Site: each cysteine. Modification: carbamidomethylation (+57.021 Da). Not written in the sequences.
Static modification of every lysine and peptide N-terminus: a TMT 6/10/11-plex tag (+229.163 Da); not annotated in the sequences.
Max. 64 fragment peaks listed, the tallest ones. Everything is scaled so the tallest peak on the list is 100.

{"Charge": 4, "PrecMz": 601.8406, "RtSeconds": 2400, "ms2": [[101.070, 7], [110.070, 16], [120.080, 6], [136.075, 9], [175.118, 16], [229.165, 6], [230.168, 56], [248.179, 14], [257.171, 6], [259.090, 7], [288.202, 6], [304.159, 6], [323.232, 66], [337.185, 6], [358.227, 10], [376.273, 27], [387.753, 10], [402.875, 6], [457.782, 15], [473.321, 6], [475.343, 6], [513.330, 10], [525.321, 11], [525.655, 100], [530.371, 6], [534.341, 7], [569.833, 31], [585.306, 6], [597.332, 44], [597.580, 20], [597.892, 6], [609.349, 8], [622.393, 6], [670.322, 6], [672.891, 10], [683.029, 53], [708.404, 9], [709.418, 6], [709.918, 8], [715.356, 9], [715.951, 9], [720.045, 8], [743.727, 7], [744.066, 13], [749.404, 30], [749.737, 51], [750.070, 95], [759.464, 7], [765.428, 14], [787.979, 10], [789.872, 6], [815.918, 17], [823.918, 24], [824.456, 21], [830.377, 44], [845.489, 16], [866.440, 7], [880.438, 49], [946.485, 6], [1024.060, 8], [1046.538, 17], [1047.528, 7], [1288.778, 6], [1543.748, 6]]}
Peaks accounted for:
| m/z | ion |
|---|---|
| 376.27 | y1 +K |
| 323.23 | y3^2+ +LR |
| 387.75 | y4^2+ +E |
| 715.95 | y8^2+ |
| 759.46 | y9^2+ +S |
| 787.98 | y10^2+ +G |
| 525.66 | y10^3+ |
| 845.49 | y11^2+ +D |
| 1024.06 | y14^2+ +NNE |
| 358.23 | b1 +Q |
| 715.36 | b4 +NNE |
| 830.38 | b5 +D |
| 815.92 | b11^2+ |
| 880.44 | b12^2+ +E |
| 622.39 | y6-NH3^2+ |
| 597.33 | p-H2O^4+ |
| 597.58 | p-NH3^4+ |
| 101.07 | Imm-Q |
| 230.17 | intact tag |
Assignment: QNNEDGSGLKEELRK (0.99)
Mods: only the fixed ones | Calculated mass: 2403.3326 Da | Error: +0.3 ppm | Intensity explained: 45% | Backbone bonds with an ion: 8 of 14 | Protein: Glutathione-dependent dehydroascorbate reductase (GSTO1, A0ABI7VZF3) | Organism: Felis catus | Neutral mass: 2403.333 Da | Order not fixed by the main ion series: N2-E4, G8-E11, L13-R14

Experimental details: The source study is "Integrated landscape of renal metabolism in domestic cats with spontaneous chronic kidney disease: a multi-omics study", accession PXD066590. Biological source: Felis catus. Conditions of this sample: material: kidney cortex. Digest: trypsin. Spectrometer: Orbitrap Fusion Lumos.